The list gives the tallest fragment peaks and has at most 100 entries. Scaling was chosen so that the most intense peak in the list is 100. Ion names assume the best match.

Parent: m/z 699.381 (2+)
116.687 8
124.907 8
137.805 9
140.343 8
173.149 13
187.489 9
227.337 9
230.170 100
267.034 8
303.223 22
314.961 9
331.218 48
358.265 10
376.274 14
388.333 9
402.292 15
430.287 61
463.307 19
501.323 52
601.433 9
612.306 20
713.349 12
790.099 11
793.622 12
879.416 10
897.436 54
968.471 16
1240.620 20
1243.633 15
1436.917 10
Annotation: 376.274 -> y1 | 463.307 -> y2 | 612.306 -> y3 | 713.349 -> y4 | 897.436 -> y6 | 968.471 -> y7 | 331.218 -> b1 | 430.287 -> b2 | 501.323 -> b3 | 358.265 -> y1-H2O | 879.416 -> y6-H2O | 303.223 -> a1 | 402.292 -> a2 | 230.170 -> tag ion
Putative peptide: [TMT6plex]-TVAPSTC[Methylthio]SK[TMT6plex] - confident
Monoisotopic mass: 1396.7460 Da; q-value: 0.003; Observed mass: 1396.747 Da; Stretches of unproven order: P4-S5

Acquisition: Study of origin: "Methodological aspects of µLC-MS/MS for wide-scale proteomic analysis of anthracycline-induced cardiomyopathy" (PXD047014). The analysed material came from Oryctolagus cuniculus. The sample: strain: New Zealand White; material: left ventricular myocardium; tmt channels: daunorubicin-treated and saline control, 3 animals each. The proteins were cleaved with trypsin. The measurements used Q Exactive as the mass spectrometer and HCD for fragmentation.